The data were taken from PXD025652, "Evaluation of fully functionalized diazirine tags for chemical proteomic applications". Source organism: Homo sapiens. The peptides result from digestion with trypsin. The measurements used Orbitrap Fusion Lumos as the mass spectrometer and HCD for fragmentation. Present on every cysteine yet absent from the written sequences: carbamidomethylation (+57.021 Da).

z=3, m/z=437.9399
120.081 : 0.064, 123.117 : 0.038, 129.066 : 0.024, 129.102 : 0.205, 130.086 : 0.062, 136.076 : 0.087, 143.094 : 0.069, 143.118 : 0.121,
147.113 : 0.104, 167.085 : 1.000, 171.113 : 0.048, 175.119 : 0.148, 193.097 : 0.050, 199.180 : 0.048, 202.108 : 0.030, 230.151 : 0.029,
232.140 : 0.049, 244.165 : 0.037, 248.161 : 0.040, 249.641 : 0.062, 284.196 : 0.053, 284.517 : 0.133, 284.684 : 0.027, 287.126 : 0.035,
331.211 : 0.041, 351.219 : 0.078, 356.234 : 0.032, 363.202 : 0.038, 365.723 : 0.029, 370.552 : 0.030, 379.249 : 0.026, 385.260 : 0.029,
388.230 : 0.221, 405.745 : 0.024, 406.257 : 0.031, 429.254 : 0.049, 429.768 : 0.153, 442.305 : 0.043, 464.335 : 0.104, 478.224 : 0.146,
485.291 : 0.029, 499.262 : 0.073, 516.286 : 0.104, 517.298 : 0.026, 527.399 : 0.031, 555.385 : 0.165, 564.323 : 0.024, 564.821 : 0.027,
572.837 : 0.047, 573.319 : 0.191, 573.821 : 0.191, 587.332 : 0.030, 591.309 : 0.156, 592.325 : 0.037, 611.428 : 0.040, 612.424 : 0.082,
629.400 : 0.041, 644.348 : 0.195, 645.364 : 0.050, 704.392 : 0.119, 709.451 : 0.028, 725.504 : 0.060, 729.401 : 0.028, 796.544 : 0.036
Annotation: y1 (175.119) | y2 (232.140) | y3 (331.211) | y4 (388.230) | y5 (516.286) | y6 (587.332) | y7 (644.348) | y10(2+) (485.291) | b2 (230.151) | b4 (442.305) | b5 (555.385) | b7 (725.504) | b8 (796.544) | y5-17 (499.262) | int. LIG (284.196)
First choice: KTLVLIGAQGVGR
Probability: 0.99
PTMs: none | Calculated mass: 1310.8034 Da | Error: -4.2 ppm | Intensity explained: 23% | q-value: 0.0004 | Observed mass: 1310.798 Da | Residues whose order the peaks leave open: K1-T2